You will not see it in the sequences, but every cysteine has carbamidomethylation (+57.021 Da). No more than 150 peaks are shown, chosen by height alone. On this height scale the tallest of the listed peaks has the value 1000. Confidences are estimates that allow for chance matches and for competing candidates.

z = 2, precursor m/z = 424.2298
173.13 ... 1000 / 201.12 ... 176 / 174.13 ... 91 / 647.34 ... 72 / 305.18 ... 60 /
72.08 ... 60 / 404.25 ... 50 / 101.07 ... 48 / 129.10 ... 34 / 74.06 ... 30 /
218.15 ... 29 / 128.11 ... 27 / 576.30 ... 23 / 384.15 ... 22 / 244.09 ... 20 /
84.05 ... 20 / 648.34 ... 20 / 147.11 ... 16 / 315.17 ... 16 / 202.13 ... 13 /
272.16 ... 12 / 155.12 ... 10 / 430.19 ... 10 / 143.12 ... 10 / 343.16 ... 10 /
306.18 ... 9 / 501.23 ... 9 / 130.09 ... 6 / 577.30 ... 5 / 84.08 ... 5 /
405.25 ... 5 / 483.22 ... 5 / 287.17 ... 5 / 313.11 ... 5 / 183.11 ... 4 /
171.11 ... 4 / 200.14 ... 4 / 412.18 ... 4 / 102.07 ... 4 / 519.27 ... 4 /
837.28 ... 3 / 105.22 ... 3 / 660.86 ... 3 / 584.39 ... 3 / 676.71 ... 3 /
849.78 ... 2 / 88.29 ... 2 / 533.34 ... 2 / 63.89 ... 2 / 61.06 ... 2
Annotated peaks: Imm-V = 72.08 | a1 = 74.06 | Imm-K-NH3 = 84.08 | y1-H2O = 129.10 | y1-NH3 = 130.09 | internal-VA-CO = 143.12 | y1 = 147.11 | internal-VA = 171.11 | a2 = 173.13 | a2 13C = 174.13 | b2-H2O = 183.11 | y2-H2O = 200.14 | b2 = 201.12 | b2 13C = 202.13 | y2 = 218.15 | internal-AGD = 244.09 | b3 = 272.16 | y3-H2O = 287.17 | y3 = 305.18 | y3 13C = 306.18 | y7-H2O^2+ = 315.17 | internal-VAGD = 343.16 | y4 = 404.25 | y4 13C = 405.25 | y5 = 519.27 | y6 = 576.30 | y6 13C = 577.30 | y7 = 647.34 | y7 13C = 648.34
Possible sequences:
- TVAGDVSAK (99%)
Modified residues: none
Monoisotopic mass: 846.4447 Da
Precursor error: +0.4 ppm
Backbone bonds with an ion: 7 of 8
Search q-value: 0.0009
Neutral mass: 846.445 Da
Order not shown by the fragments: T1-V2

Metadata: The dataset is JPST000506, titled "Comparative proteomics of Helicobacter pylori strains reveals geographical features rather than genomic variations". For digestion, trypsin was used.